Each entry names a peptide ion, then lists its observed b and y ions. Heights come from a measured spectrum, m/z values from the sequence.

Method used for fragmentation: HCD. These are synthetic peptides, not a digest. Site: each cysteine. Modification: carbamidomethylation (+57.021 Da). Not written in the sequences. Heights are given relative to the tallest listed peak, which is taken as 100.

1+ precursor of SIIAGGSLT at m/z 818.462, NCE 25
201.123, 20 b2 | 233.150, 5 y2 | 314.207, 58 b3 | 320.182, 2 y3 | 377.203, 2 y4
385.245, 43 b4 | 434.225, 32 y5 | 442.266, 24 b5 | 499.287, 49 b6 | 505.262, 82 y6
586.320, 100 b7 | 618.346, 49 y7 | 699.404, 85 b8

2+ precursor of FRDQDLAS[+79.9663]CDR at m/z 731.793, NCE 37
175.119, 68 y1 | 290.146, 5 y2 | 304.177, 10 b2 | 419.204, 22 b3 | 450.177, 12 y3
547.262, 6 b4 | 662.289, 100 b5 | 775.373, 19 b6 | 846.410, 10 b7

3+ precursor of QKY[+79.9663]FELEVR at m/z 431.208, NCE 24
175.119, 13 y1 | 257.161, 2 b2 | 258.661, 15 y4^2+ | 274.187, 50 y2 | 324.133, 1 b4^2+
388.654, 7 b5^2+ | 403.230, 100 y3 | 445.196, 1 b6^2+ | 516.314, 62 y4 | 582.278, 7 y8^2+
645.357, 12 y5 | 647.259, 1 b4 | 776.302, 7 b5

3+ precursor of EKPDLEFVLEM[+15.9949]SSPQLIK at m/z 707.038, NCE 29
147.113, 51 y1 | 258.145, 9 b2 | 260.197, 26 y2 | 299.700, 6 y5^2+ | 373.281, 19 y3
430.213, 11 b7^2+ | 460.250, 18 y8^2+ | 470.225, 3 b4 | 479.748, 23 b8^2+ | 501.340, 4 y4
524.771, 12 y9^2+ | 536.290, 9 b9^2+ | 581.313, 15 y10^2+ | 583.309, 11 b5 | 598.392, 92 y5
600.811, 12 b10^2+ | 630.847, 4 y11^2+ | 685.424, 48 y6 | 712.351, 25 b6 | 717.845, 1 b12^2+
772.456, 100 y7 | 859.420, 55 b7 | 873.916, 2 b15^2+ | 919.492, 74 y8 | 931.484, 8 y16^2+
958.488, 69 b8 | 1048.534, 58 y9 | 1071.572, 23 b9 | 1161.618, 32 y10 | 1200.615, 17 b10
1260.687, 2 y11

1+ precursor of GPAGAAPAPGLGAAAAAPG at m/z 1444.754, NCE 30
226.119, 7 b3 | 244.129, 14 y3 | 315.166, 7 y4 | 354.177, 8 b5 | 425.214, 24 b6
522.267, 19 b7 | 593.304, 45 b8 | 690.357, 5 b9 | 747.378, 9 b10 | 852.457, 100 y11
860.462, 27 b11 | 917.484, 14 b12 | 923.495, 6 y12 | 988.521, 22 b13 | 1020.547, 45 y13
1059.558, 21 b14 | 1091.584, 13 y14 | 1130.595, 38 b15 | 1201.632, 79 b16

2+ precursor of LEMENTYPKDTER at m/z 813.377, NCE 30
175.119, 11 y1 | 243.134, 39 b2 | 304.162, 1 y2 | 374.174, 7 b3 | 405.209, 23 y3
503.217, 6 b4 | 505.251, 2 y8^2+ | 520.236, 9 y4 | 562.273, 11 y9^2+ | 617.260, 2 b5
626.794, 11 y10^2+ | 648.331, 2 y5 | 692.314, 45 y11^2+ | 718.308, 7 b6 | 745.384, 100 y6
756.835, 17 y12^2+ | 881.371, 2 b7 | 908.447, 34 y7 | 1009.495, 24 y8 | 1106.519, 9 b9
1123.538, 24 y9 | 1221.546, 2 b10 | 1252.580, 14 y10 | 1383.621, 11 y11

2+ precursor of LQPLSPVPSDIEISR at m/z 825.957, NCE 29
242.150, 31 b2 | 262.151, 2 y2 | 339.203, 4 b3 | 375.235, 3 y3 | 452.287, 2 b4
458.740, 12 y8^2+ | 504.278, 3 y4 | 508.275, 2 y9^2+ | 539.319, 5 b5 | 556.801, 5 y10^2+
600.317, 13 y11^2+ | 617.362, 12 y5 | 705.385, 39 y13^2+ | 732.389, 2 y6 | 819.421, 3 y7
916.473, 74 y8 | 1015.542, 6 y9 | 1112.595, 100 y10 | 1199.627, 55 y11 | 1312.711, 7 y12
1409.763, 56 y13

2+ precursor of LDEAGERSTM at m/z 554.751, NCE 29
150.058, 22 y1 | 229.118, 83 b2 | 251.106, 9 y2 | 358.161, 29 b3 | 429.198, 10 b4
440.695, 3 y8^2+ | 494.239, 13 y4 | 623.282, 14 y5 | 680.303, 100 y6 | 751.340, 78 y7
771.363, 4 b7 | 858.395, 3 b8 | 880.383, 88 y8 | 959.443, 11 b9 | 995.410, 65 y9

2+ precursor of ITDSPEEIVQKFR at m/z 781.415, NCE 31
175.119, 12 y1 | 215.139, 27 b2 | 322.187, 15 y2 | 330.166, 15 b3 | 417.198, 15 b4
450.282, 17 y3 | 460.272, 3 y7^2+ | 524.793, 3 y8^2+ | 573.319, 88 y9^2+ | 578.341, 28 y4
616.835, 73 y10^2+ | 643.293, 2 b6 | 674.349, 27 y11^2+ | 677.409, 41 y5 | 724.873, 36 y12^2+
790.493, 31 y6 | 885.420, 3 b8 | 919.536, 32 y7 | 984.488, 2 b9 | 1048.579, 23 y8
1145.631, 100 y9 | 1232.663, 20 y10 | 1347.690, 32 y11 | 1448.738, 7 y12

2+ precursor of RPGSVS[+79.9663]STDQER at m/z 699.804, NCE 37
175.119, 58 y1 | 254.161, 78 b2 | 304.162, 8 y2 | 311.183, 3 b3 | 398.215, 4 b4
432.220, 100 y3 | 497.283, 7 b5 | 547.247, 7 y4 | 648.295, 3 y5 | 735.327, 24 y6
902.325, 3 y7 | 967.388, 4 b9 | 1224.489, 2 b11

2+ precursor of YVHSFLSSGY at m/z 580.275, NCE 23
182.081, 95 y1 | 239.103, 100 y2 | 263.139, 2 b2 | 326.135, 39 y3 | 400.198, 8 b3
413.167, 27 y4 | 461.227, 5 b8^2+ | 487.230, 5 b4 | 489.738, 12 b9^2+ | 526.251, 6 y5
634.298, 15 b5 | 673.319, 2 y6 | 747.382, 64 b6 | 760.351, 3 y7 | 834.414, 49 b7
897.410, 5 y8 | 921.446, 36 b8 | 978.468, 64 b9 | 996.479, 3 y9

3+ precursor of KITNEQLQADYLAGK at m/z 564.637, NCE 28
147.113, 3 y1 | 204.134, 17 y2 | 242.186, 7 b2 | 275.171, 31 y3 | 293.663, 9 b5^2+
343.234, 10 b3 | 357.693, 20 b6^2+ | 369.195, 2 y7^2+ | 388.255, 16 y4 | 414.235, 8 b7^2+
433.224, 4 y8^2+ | 457.277, 8 b4 | 478.264, 2 b8^2+ | 489.766, 4 y9^2+ | 513.783, 3 b9^2+
551.319, 23 y5 | 571.296, 2 b10^2+ | 586.320, 21 b5 | 666.346, 39 y6 | 714.378, 72 b6
737.383, 100 y7 | 827.462, 27 b7 | 865.441, 47 y8 | 955.521, 4 b8 | 978.525, 13 y9
1141.585, 2 b10

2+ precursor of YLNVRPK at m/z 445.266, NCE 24
244.166, 6 y2 | 277.155, 24 b2 | 307.193, 5 y5^2+ | 363.735, 12 y6^2+ | 391.198, 6 b3
400.267, 8 y3 | 499.335, 12 y4 | 613.378, 100 y5 | 646.367, 6 b5 | 726.462, 15 y6

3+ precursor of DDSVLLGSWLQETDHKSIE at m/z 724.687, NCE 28
148.060, 6 y1 | 231.061, 21 b2 | 261.145, 3 y2 | 318.093, 32 b3 | 417.162, 20 b4
476.271, 4 y4 | 530.246, 15 b5 | 543.757, 1 y9^2+ | 600.299, 4 y10^2+ | 613.330, 5 y5
643.330, 5 b6 | 693.338, 7 y11^2+ | 728.357, 3 y6 | 736.854, 10 y12^2+ | 765.365, 100 y13^2+
821.907, 79 y14^2+ | 829.405, 5 y7 | 878.449, 93 y15^2+ | 927.983, 13 y16^2+ | 958.448, 5 y8
971.499, 16 y17^2+ | 1086.506, 5 y9 | 1199.590, 4 y10